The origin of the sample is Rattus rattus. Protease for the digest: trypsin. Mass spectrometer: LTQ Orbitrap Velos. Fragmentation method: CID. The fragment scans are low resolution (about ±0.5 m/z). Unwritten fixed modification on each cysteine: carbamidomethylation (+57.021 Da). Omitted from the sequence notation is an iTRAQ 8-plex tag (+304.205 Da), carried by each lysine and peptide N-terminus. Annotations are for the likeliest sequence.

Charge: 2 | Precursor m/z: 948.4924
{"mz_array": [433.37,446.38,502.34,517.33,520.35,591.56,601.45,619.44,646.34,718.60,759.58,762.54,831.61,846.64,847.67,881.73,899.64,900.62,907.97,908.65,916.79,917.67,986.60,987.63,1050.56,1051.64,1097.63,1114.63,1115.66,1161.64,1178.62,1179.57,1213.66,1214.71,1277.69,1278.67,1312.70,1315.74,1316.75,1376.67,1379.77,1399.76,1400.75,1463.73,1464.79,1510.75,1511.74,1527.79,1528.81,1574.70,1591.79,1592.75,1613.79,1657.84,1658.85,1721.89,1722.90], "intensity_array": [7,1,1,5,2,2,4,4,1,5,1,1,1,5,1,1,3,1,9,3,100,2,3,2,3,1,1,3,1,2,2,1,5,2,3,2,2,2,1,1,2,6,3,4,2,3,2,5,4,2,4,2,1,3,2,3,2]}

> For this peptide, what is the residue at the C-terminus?
Arginine [R].

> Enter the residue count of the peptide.
It has 15 residues.

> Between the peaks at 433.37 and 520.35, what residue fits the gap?
That is a gap of 86.98, so it matches serine (S) (residue mass 87.03).

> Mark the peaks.
y5 517.33 | y6 +E 646.34 | y10 1050.56 | y11 +Q 1178.62 | y12 +V 1277.69 | y14 +SV 1463.73 | b1 +Q 433.37 | b2 +S 520.35 | b3 +V 619.44 | b4 +V 718.60 | b5 +Q 846.64 | b10 1379.77 | b14 1721.89 | b2-H2O 502.34 | b3-H2O 601.45 | b5 M+1 847.67 | y10 M+1 1051.64 | y11 M+1 1179.57 | y12 M+1 1278.67 | y14 M+1 1464.79 | b14 M+1 1722.90

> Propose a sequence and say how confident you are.
QSVVQSGM[Oxidation]LEAGVDR 0.99

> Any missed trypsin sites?
No, none.

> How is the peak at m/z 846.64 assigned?
The annotation at m/z 846.64 is b5, which stands for the first 5 residues (QSVVQ), charge 1+.

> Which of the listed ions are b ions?
b1, b2, b3, b4, b5, b10 and b14.

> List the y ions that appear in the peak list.
y5, y6, y10, y11, y12 and y14.